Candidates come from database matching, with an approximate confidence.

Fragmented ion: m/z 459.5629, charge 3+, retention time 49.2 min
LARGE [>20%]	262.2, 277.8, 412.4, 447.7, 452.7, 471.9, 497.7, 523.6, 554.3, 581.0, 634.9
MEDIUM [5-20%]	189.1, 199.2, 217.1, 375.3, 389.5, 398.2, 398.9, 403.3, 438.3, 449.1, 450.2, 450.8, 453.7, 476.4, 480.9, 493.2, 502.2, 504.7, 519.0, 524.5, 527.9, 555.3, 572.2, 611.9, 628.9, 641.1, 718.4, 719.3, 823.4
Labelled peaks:
| m/z | ion |
|---|---|
| 189.1 | a2 |
| 199.2 | b2-H2O |
| 217.1 | b2 |
| 277.8 | y4^2 |
| 412.4 | b7^2 |
| 554.3 | y4 |
| 555.3 | y4 M+1 |
| 581.0 | y9^2 |
| 718.4 | b6-H2O |
| 823.4 | b7 |
Likeliest peptide: SEIKDYSPYFK
Conf.: 80%
Alternative assignments: other, probability 20%
Neutral mass: 1375.667 Da

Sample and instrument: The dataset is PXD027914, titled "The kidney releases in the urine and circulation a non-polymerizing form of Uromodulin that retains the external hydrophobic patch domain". The sample was sourced from Homo sapiens. Conditions of this sample: method: Orbitrap Fusion Lumos, trypsin digest, CID. Proteins were cut into peptides with trypsin. Fragmentation method: CID. Fragment masses are of low resolution, good to about 0.5 m/z.